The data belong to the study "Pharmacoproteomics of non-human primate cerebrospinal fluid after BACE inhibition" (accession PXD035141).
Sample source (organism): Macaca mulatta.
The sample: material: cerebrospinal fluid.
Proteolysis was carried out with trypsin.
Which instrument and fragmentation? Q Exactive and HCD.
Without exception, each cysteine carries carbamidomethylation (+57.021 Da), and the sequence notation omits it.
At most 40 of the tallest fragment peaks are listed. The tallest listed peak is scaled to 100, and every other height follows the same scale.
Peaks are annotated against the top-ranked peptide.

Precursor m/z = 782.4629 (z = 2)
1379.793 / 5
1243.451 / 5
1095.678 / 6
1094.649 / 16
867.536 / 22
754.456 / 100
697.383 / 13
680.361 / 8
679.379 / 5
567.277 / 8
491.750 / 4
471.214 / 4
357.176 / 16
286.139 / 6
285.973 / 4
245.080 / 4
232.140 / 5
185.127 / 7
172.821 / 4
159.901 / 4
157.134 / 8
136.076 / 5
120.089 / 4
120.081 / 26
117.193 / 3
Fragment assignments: 232.14 = y2 +GR, 754.46 = y7, 867.54 = y8 +L, 1094.65 = y10 +NL, 1379.79 = y13 +DGL, 185.13 = b2 +AI, 357.18 = b4 +DG, 697.38 = b7 +LNL, 567.28 = b6-17, 679.38 = b7-18, 680.36 = b7-17, 157.13 = a2, 286.14 = int. IDG
Hits:
1. AIDGLNLLPALLQGR (prob. 90%)
Theoretical neutral mass: 1562.9144 Da | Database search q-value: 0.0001